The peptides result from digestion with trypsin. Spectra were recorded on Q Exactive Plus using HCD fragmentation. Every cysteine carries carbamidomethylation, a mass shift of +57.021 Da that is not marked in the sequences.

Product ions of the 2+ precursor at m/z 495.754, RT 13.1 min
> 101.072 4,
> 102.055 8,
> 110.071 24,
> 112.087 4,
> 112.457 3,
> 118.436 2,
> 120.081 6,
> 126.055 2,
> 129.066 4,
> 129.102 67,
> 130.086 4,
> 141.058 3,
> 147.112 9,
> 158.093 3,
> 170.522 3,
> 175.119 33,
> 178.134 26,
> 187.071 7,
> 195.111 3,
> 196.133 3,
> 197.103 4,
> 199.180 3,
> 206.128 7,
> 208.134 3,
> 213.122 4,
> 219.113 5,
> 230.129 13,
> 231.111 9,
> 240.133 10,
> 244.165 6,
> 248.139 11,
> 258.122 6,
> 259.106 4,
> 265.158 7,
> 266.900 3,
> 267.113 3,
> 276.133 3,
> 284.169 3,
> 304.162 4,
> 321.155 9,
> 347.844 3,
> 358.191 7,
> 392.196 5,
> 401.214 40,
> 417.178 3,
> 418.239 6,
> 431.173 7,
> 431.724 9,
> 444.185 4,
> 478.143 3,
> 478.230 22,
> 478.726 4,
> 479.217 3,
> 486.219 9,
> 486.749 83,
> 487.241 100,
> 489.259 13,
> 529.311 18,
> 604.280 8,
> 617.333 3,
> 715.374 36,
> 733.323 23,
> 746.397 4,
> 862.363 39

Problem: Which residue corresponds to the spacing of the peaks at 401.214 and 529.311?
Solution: The residue mass of lysine (K) is 128.095, which matches the gap of 128.097.

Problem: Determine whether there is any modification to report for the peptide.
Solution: No, none to report.

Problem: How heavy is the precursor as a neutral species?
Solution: Multiplying (m/z − 1.00728) by 2 gives a neutral mass of 989.493 Da.

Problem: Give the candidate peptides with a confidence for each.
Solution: QFGEKPER (confidence 0.99)

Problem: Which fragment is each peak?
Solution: 101.072 is a1 | 102.055 is Imm-E | 112.087 is Imm-R-NH3 | 120.081 is Imm-F | 158.093 is y1-NH3 | 175.119 is y1 | 187.071 is int GE | 248.139 is a2 | 258.122 is b2-H2O | 259.106 is b2-NH3 | 265.158 is y4^2 | 276.133 is b2 | 304.162 is y2 | 358.191 is y6^2 | 401.214 is y3 | 431.724 is y7^2 | 444.185 is b4-H2O | 486.749 is precursor-H2O^2 | 487.241 is precursor-NH3^2 | 529.311 is y4 | 715.374 is y6
Likely also present: KEEDQWR (2+, m/z 495.74): 489.259 is y3 | 604.280 is y4 | 733.323 is y5 | 862.363 is y6